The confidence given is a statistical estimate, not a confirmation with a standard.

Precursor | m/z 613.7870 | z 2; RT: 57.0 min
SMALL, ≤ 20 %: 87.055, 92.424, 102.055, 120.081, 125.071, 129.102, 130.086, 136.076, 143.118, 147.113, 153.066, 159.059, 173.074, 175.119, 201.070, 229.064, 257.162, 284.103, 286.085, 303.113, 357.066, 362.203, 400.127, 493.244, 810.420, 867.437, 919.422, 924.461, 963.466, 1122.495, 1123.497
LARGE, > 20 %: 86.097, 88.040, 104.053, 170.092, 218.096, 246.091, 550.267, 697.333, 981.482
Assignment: NMGGGIFGMGSAK
Est. probability: 99%
Close rivals: none
Calculated monoisotopic mass: 1225.5584 Da; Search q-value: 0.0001; Source protein: ATP-dependent zinc metalloprotease FtsH (ftsH, P71408); Neutral mass: 1225.559 Da; Residues the ladder does not order: N1-M2, G10-A12
Fragment ions: 147.113 y1, 362.203 y4, 493.244 y5, 550.267 y6, 697.333 y7, 810.420 y8, 867.437 y9, 924.461 y10, 981.482 y11, 246.091 b2, 303.113 b3, 129.102 y1-H2O, 130.086 y1-NH3, 963.466 y11-H2O, 229.064 b2-NH3, 286.085 b3-NH3, 400.127 b5-NH3, 87.055 a1, 218.096 a2, 86.097 imm L/I, 104.053 imm M, 120.081 imm F

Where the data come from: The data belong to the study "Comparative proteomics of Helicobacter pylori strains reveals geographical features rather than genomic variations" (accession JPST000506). The digesting enzyme was trypsin.